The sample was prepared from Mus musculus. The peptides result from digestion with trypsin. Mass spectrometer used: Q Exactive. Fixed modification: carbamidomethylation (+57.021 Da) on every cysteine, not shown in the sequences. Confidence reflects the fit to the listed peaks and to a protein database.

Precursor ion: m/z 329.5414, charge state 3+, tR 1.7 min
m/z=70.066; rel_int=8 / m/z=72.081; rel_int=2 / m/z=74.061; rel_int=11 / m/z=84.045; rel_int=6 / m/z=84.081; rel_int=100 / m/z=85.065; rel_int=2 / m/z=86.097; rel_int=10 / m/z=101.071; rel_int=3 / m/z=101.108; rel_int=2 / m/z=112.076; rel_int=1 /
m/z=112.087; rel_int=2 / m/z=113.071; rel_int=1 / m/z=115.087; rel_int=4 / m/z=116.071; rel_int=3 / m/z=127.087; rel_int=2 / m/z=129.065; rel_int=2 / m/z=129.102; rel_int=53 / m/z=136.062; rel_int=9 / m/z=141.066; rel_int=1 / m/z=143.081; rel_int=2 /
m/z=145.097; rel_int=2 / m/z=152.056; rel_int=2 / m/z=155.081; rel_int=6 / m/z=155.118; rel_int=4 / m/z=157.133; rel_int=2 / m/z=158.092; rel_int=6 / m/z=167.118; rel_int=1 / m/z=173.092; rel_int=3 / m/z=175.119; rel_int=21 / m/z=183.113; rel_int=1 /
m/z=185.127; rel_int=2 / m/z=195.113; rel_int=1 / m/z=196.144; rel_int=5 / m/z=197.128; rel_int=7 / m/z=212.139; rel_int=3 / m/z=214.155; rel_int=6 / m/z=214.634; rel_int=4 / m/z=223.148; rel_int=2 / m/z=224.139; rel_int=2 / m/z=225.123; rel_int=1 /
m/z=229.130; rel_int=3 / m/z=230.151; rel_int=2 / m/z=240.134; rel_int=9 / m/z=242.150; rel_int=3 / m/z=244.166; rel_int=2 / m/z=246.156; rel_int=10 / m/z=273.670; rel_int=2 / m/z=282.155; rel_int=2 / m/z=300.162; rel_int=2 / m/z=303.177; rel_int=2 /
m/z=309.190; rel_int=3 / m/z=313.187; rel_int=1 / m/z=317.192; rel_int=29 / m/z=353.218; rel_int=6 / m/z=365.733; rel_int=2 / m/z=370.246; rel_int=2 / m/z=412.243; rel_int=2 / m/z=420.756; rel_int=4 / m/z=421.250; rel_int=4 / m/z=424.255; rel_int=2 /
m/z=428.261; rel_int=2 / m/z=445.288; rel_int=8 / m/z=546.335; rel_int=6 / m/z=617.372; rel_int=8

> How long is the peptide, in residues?
Peptide length = 9 residues.

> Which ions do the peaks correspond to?
175.119 y1, 246.156 y2, 317.192 y3, 445.288 y4, 223.148 y4 2+, 546.335 y5, 273.670 y5 2+, 617.372 y6, 309.190 y6 2+, 365.733 y7 2+, 370.246 b3, 158.092 y1-NH3, 229.130 y2-NH3, 428.261 y4-NH3, 214.634 y4-NH3 2+, 420.756 y8-H2O 2+, 421.250 y8-NH3 2+, 240.134 b2-NH3, 353.218 b3-NH3, 424.255 b4-NH3, 212.139 b4-H2O 2+, 101.108 a1, 313.187 internal QLA, 74.061 T immonium, 84.045 Q-NH3 immonium, 84.081 K-NH3 immonium, 86.097 L/I immonium, 101.071 Q immonium, 112.087 R-NH3 immonium

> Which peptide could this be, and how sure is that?
1. KQLATKAAR	99%

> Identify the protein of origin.
Histone H3.3 (H3-3a, P84244), residues 19 to 27; number of other genes with the same peptide: 7.

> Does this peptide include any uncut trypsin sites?
2 missed: after K1 and K6.

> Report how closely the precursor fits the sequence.
m/z calculated: 329.5417. Resulting error: -0.9 ppm.

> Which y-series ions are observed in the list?
y1, y2, y3, y4, y5, y6 and y7.